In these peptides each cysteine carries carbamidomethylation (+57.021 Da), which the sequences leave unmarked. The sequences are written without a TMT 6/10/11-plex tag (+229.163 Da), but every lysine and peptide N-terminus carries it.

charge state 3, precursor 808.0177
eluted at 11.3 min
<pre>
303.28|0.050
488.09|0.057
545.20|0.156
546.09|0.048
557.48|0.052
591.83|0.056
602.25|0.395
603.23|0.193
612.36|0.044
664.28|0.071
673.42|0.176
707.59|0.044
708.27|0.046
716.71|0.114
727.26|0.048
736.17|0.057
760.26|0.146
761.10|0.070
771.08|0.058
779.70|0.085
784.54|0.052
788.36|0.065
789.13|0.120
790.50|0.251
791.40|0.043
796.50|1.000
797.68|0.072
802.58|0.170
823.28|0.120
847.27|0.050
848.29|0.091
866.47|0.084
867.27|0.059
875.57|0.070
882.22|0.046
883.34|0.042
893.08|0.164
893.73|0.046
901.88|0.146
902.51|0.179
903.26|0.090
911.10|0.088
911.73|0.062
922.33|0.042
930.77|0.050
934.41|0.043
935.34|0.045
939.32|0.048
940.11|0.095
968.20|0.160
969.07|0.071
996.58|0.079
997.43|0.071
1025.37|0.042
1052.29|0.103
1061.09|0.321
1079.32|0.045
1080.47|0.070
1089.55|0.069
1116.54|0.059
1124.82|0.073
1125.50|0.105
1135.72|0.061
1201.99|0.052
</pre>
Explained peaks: 303.28 [y(3)], 488.09 [y(6)], 545.20 [y(7)], 546.09 [y(7) isotope], 602.25 [y(8)], 673.42 [y(9)], 708.27 [b(5)], 716.71 [b(14)++], 727.26 [y(19)++], 760.26 [y(10)], 761.10 [y(10) isotope], 788.36 [b(16)++], 847.27 [y(11)], 866.47 [b(18)-H2O++], 882.22 [b(7)], 901.88 [y(23)++ or b(19)-H2O++], 911.10 [b(19)++], 934.41 [y(12)], 939.32 [b(20)++], 968.20 [b(21)++], 996.58 [b(22)++]
Candidates, best first:
1. CSSGSSSSGSSSGSGSSSAGGGGAGAR: very high
Share of listed intensity explained: 31%
Stretches of unproven order: C1-S5, G9-S14, G23-A24, G25-R27

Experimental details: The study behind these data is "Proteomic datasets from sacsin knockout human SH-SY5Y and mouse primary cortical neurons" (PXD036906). Derived from Mus musculus. Proteins were digested with trypsin. The experiment used CID for fragmentation. Fragments were measured at unit resolution, so match them within 0.5 m/z.